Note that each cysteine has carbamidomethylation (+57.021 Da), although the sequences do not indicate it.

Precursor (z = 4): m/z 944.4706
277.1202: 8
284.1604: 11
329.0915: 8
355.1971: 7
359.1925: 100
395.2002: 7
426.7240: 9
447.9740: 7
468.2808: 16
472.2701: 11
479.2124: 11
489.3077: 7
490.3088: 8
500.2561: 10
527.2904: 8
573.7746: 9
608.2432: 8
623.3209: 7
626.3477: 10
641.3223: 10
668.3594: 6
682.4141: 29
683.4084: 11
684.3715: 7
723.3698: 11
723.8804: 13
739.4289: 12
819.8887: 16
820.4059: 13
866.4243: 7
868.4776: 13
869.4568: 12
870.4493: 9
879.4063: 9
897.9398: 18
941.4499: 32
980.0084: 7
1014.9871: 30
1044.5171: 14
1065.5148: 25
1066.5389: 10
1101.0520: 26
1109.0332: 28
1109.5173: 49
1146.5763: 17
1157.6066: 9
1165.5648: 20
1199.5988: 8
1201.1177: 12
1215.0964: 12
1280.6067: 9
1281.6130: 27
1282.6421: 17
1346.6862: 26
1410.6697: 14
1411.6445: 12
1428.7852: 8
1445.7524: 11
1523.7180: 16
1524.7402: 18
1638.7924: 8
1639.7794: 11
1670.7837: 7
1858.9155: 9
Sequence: ISPVASALETTFEVISTFSGVDLEGGTCSHPLIPDK
Confidence: 99%
Mods: only the fixed ones; Elemental formula: C167H264N40O57S; Precursor mass error: -4.7 ppm; Intensity explained: 54%; Cleavages seen: 18 of 35; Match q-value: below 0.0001
Matched peaks:
359.1925,y3
941.4499,y18^2
1014.9871,y19^2
682.4141,y6
1109.0332,y21^2
1281.6130,y12
1346.6862,b13
1065.5148,y20^2
1165.5648,y22^2
897.9398,y17^2
819.8887,y15^2
468.2808,b5
1410.6697,y13
868.4776,b9
739.4289,b8
1215.0964,y23^2
284.1604,int(SPV)
472.2701,y4
479.2124,int(ETTF)
1445.7524,b14
641.3223,y12^2
626.3477,b7
1066.5389,y9
277.1202,int(FE)
1638.7924,y15
355.1971,int(SPVA)

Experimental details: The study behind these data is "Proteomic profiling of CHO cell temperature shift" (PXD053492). Origin (species): Cricetulus griseus. Conditions of this sample: strain: CHO-K1 (monoclonal antibody producing); material: cells; medium: SFM-II; treatment: temperature shift to 31 °C. The peptides come from proteins digested with trypsin. Setup: Orbitrap Eclipse, HCD.